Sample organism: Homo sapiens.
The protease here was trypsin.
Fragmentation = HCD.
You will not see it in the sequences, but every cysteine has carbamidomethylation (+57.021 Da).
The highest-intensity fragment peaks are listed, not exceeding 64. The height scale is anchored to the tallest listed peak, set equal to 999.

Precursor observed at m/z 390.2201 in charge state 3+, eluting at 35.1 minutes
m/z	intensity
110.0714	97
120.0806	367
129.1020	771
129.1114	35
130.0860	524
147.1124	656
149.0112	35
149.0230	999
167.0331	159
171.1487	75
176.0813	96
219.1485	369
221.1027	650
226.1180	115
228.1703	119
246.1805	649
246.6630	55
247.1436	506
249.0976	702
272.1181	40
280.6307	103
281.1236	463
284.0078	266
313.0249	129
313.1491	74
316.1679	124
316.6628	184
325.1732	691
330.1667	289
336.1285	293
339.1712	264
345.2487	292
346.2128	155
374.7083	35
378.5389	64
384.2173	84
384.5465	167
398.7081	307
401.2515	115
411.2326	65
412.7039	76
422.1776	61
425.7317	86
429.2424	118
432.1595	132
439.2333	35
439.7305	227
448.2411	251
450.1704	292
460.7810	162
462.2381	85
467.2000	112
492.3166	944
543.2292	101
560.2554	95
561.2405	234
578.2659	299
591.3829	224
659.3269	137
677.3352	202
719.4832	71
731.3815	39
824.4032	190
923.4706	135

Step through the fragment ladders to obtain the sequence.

The precursor has m/z 390.2201 and charge 3+, which gives a neutral mass of 1167.638 Da.

The y ladder begins at 19.018 (water plus a proton) and is read from the C-terminus:
y1 147.1124: +128.0946 = K
y2 246.1805: +99.0681 = V
y3 345.2487: +99.0682 = V
y4 492.3166: +147.0679 = F
y5 591.3829: +99.0663 = V
y6 719.4832: +128.1003 = K
Last y ion to whole peptide (MH+): 449.16 = an open gap

b series, N-terminal end first, starting from the mass of a proton (1.007):
b2 249.0976: +248.0903 = tentatively M(+15.99) + T, order unknown
b3 336.1285: +87.0309 = S
b4 450.1704: +114.0419 = N
b5 578.2659: +128.0955 = K
b6 677.3352: +99.0693 = V
b7 824.4032: +147.0680 = F
b8 923.4706: +99.0674 = V
From the end of the b ladder to the whole peptide (MH+, less water): 227.16 = tentatively K + V, order unknown

Sequence with mass gaps: [248.0903 Da]SNKVFVVK.

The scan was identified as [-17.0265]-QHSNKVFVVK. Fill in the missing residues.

- [-17.0265]-QH: calculated 248.091, observed 248.0903
Calculated mass 1167.640 Da; observed 1167.638 Da.

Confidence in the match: firm, 99%
Peaks accounted for:
Imm-H 110.0714
Imm-F 120.0806
y1-H2O 129.1020
y1-NH3 130.0860
y1 147.1124
internal VF-CO 219.1485
a2 221.1027
y2-H2O 228.1703
y2 246.1805
y4 2+ 246.6630
internal VF 247.1436
b2 249.0976
b5-H2O 2+ 280.6307
b5-NH3 2+ 281.1236
b6-H2O 2+ 330.1667
b3 336.1285
b6 2+ 339.1712
y3 345.2487
internal VFV 346.2128
prec-H2O 3+ 384.2173
prec-NH3 3+ 384.5465
b7 2+ 412.7039
a4 422.1776
internal SNKV 429.2424
b4-H2O 432.1595
b4 450.1704
y8 2+ 460.7810
b8 2+ 462.2381
y4 492.3166
b5-H2O 560.2554
b5-NH3 561.2405
b5 578.2659
y5 591.3829
b6-H2O 659.3269
b6 677.3352
y6 719.4832
b7 824.4032
b8 923.4706